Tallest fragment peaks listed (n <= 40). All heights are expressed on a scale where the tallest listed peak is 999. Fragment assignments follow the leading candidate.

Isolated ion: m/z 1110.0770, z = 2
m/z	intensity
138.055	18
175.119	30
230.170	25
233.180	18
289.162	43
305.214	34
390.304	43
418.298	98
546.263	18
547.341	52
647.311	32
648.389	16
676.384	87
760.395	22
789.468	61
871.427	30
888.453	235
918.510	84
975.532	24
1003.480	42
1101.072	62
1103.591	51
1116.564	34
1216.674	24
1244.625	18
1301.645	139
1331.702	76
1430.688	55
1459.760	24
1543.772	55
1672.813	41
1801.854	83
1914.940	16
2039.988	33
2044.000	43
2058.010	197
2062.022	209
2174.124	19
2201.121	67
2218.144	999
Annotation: 175.119 [y1], 289.162 [y2], 546.263 [y4], 647.311 [y5], 760.395 [y6], 888.453 [y7], 1003.480 [y8], 1116.564 [y9], 1244.625 [y10], 1301.645 [y11], 1430.688 [y12], 1543.772 [y13], 1672.813 [y14], 1801.854 [y15], 418.298 [b1], 547.341 [b2], 676.384 [b3], 789.468 [b4], 918.510 [b5], 975.532 [b6], 1103.591 [b7], 1216.674 [b8], 1331.702 [b9], 1459.760 [b10], 871.427 [y7-NH3], 390.304 [a1], 648.389 [a3], 1101.072 [parent-H2O^2], 305.214 [intact tag]
ID: (+304.21)-IEELEGQLDQLTQENR
Assignment confidence: 99%
Molecular formula: C87[13C]7H156N24[15N]2O35
Monoisotopic mass: 2218.1402 Da
Precursor mass error: -0.3 ppm
Backbone bonds with an ion: 14 of 15
From protein: IQ motif and Sec7 domain ArfGEF 2 (Iqsec2, A0A8I6GKX8)
Organism: Rattus norvegicus

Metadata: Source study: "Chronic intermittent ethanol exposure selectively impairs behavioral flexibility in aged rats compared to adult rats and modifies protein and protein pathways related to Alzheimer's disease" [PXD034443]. Sample source (organism): Rattus norvegicus. The sample: material: hippocampus; time: aged (70 weeks old at start); tmt mix: ethanol gavage and water gavage rats; fraction: 15. Digestion enzyme: trypsin. Analysis was carried out on Q Exactive HF.